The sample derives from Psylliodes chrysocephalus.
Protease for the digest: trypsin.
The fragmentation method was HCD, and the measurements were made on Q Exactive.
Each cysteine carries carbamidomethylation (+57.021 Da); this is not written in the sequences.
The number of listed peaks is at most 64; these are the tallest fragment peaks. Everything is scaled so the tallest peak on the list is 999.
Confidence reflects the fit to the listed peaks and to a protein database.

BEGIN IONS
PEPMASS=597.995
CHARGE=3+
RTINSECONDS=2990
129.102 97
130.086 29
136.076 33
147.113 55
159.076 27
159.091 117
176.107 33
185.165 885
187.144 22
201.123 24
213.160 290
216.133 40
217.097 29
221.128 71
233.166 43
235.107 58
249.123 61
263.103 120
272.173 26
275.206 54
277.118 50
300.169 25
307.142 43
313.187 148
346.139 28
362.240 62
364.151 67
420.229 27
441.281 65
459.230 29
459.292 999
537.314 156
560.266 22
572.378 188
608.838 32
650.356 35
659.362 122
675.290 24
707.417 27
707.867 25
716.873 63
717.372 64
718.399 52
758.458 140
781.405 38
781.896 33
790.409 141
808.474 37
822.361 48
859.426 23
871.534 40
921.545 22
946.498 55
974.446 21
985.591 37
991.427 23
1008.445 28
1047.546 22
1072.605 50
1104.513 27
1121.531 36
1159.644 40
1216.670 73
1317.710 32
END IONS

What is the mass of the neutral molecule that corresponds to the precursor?
By the relation M = (m/z − 1.00728) × 3, M is 1790.963 Da.

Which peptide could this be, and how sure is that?
VIFDTGSSNLWIPSKK
Confidence: firm, 99%
Close rivals: none

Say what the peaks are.
m/z 129.102: y1-18
m/z 130.086: y1-17
m/z 147.113: y1
m/z 159.076: int. TG
m/z 159.091: imm W
m/z 185.165: a2
m/z 213.160: b2
m/z 216.133: int. SK
m/z 235.107: int. FD-28
m/z 263.103: int. FD
m/z 272.173: int. LW-28
m/z 275.206: y2
m/z 300.169: int. LW
m/z 313.187: int. PSK
m/z 346.139: int. GSSN
m/z 362.240: y3
m/z 364.151: int. FDT
m/z 441.281: y4-18
m/z 459.292: y4
m/z 572.378: y5
m/z 608.838: y11^2+
m/z 650.356: y12-18^2+
m/z 659.362: y12^2+
m/z 707.867: y13-18^2+
m/z 716.873: y13^2+
m/z 717.372: y13^2+ iso1
m/z 758.458: y6
m/z 781.405: y14-18^2+
m/z 781.896: y14-17^2+
m/z 790.409: y14^2+
m/z 871.534: y7
m/z 985.591: y8
m/z 1072.605: y9
m/z 1159.644: y10
m/z 1216.670: y11
m/z 1317.710: y12

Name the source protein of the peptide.
Peptidase A1 domain-containing protein (PSYICH_LOCUS2317, A0A9P0CCU8), residues 81 to 96.

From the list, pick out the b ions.
b2.

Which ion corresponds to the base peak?
The peak at m/z 459.292 comes from y4, that is, the last 4 residues (PSKK), charge 1+.

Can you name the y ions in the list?
y1, y2, y3, y4, y5, y6, y7, y8, y9, y10, y11, y12, y13 and y14.